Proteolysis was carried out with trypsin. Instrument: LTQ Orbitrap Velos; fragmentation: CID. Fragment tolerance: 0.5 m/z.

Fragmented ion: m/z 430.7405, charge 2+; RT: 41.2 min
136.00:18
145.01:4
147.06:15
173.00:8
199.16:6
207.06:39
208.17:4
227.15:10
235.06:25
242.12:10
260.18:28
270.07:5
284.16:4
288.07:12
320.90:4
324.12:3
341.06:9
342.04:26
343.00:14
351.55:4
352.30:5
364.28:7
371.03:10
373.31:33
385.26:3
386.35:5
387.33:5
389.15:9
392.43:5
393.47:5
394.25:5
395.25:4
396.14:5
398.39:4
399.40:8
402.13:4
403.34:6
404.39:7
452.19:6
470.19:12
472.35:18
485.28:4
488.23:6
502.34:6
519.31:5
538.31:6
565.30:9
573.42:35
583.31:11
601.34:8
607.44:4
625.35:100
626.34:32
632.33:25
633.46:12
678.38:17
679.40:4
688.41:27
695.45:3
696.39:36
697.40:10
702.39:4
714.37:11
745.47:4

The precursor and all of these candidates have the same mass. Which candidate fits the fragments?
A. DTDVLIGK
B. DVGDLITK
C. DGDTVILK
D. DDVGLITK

The peptide is DGDTVILK (C). In terms of matched b and y ions, the counts are 4 for A, 6 for B, 13 for C and 5 for D.

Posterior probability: 0.99
Fragment annotation: 147.06 (y1), 260.18 (y2), 373.31 (y3), 472.35 (y4), 573.42 (y5), 688.41 (y6), 745.47 (y7), 173.00 (b2), 288.07 (b3), 389.15 (b4), 488.23 (b5), 601.34 (b6), 714.37 (b7), 242.12 (y2-H2O), 270.07 (b3-H2O), 371.03 (b4-H2O), 470.19 (b5-H2O), 583.31 (b6-H2O), 696.39 (b7-H2O), 145.01 (a2), 697.40 (b7-H2O isotope)